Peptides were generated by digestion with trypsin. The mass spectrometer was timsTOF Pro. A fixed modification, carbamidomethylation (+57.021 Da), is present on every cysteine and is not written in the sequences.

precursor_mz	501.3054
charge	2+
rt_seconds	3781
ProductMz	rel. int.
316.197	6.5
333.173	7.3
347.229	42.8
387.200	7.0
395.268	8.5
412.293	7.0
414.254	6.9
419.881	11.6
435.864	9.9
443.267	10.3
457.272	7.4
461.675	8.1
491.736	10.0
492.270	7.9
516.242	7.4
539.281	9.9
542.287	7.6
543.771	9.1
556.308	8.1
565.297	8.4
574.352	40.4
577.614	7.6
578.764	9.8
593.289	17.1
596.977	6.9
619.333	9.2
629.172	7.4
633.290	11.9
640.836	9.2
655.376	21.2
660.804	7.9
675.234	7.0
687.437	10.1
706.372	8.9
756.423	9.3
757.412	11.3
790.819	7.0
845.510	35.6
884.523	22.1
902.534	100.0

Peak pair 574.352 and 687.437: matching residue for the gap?
That is a gap of 113.085, so it matches leucine or isoleucine (L/I) (residue mass 113.084).

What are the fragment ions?
y3 at 347.229, y8-H2O^2+ at 414.254, b6 at 542.287, y5 at 574.352, b7 at 655.376, y6 at 687.437, y8 at 845.510, y9-H2O at 884.523, y9 at 902.534

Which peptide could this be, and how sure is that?
VGGTINIVTK (0.99)

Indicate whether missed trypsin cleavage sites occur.
No, none.

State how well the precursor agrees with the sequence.
The mass error is +4.5 ppm, as the calculated m/z is 501.3031.

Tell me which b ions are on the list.
b6 and b7.